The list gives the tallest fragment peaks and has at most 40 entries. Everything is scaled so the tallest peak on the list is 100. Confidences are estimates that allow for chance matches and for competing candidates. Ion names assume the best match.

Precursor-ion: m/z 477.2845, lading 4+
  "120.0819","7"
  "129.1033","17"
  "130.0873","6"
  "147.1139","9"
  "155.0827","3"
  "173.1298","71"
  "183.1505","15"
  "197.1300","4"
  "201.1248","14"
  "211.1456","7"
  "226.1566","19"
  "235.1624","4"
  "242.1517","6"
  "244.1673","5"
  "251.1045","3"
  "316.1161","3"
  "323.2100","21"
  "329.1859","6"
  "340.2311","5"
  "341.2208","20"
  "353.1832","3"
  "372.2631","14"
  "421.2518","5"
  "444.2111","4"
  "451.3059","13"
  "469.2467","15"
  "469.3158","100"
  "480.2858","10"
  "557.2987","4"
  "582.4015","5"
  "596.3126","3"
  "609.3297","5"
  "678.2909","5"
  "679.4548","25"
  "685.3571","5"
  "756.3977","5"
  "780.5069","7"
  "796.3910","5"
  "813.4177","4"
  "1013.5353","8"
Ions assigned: 147.1139 y1 +K, 372.2631 y3 +PK, 469.3158 y4 +P, 235.1624 y4++, 582.4015 y5 +L, 679.4548 y6 +P, 340.2311 y6++, 780.5069 y7 +T, 201.1248 b2 +SL, 329.1859 b3 +Q, 1013.5353 b9, 129.1033 y1-H2O, 130.0873 y1-NH3, 451.3059 y4-H2O, 173.1298 a2, 183.1505 internal-PL-CO, 211.1456 internal-PL, 226.1566 internal-PK, 242.1517 internal-LQ, 316.1161 internal-DEA, 323.2100 internal-PPK, 444.2111 internal-KDEA
Matches:
1. SLQLQKDEAITPLPPKK - 98%
Calculated mass: 1905.0935 Da
Cleavages seen: 9 of 16
Protein match: Mimecan (OGN, P20774)
Precursor neutral mass: 1905.109 Da
Order not fixed by the main ion series: S1-L2, L4-A9, P15-K16

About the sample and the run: The sample analysed here came from Homo sapiens. Proteins were cut into peptides with trypsin. Fragmented by HCD.